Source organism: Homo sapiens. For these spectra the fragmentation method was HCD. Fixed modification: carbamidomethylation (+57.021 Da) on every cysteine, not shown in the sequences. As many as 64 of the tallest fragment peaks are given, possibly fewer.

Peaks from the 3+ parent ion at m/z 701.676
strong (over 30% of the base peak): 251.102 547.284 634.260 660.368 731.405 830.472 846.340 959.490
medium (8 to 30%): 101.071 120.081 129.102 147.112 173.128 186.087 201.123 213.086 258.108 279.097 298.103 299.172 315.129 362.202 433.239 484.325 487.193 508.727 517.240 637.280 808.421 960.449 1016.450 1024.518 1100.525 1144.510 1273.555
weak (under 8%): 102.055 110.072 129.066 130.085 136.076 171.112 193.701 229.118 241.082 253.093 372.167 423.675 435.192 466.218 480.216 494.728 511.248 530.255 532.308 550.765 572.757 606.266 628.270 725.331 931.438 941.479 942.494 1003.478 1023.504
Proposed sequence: SFHDFPDLGQEVALNANTK
P(correct): 0.99
Modifications: none; Formula: C93H139N25O31; Matched intensity: 73%; Bonds covered: 14 of 18; From protein: Apolipoprotein B-100 (APOB, P04114)
Peak annotations:
147.112: y1 +K
362.202: y3 +NT
433.239: y4 +A
547.284: y5 +N
660.368: y6 +L
731.405: y7 +A
830.472: y8 +V
372.167: b3 +SFH
487.193: b4 +D
634.260: b5 +F
846.340: b7 +PD
423.675: b7^2
480.216: b8^2 +L
1016.450: b9 +G
508.727: b9^2
1144.510: b10 +Q
572.757: b10^2
1273.555: b11 +E
637.280: b11^2
129.102: y1-H2O
130.085: y1-NH3
530.255: y5-NH3
942.494: y9-NH3
628.270: b11-H2O^2
606.266: a5
171.112: int. LG
186.087: int. GQ
201.123: int. DL-CO
213.086: int. PD
229.118: int. DL
253.093: int. HD
258.108: int. QE
299.172: int. LGQ
315.129: int. GQE
511.248: int. PDLGQ
101.071: immonium Q
102.055: immonium E
110.072: immonium H
120.081: immonium F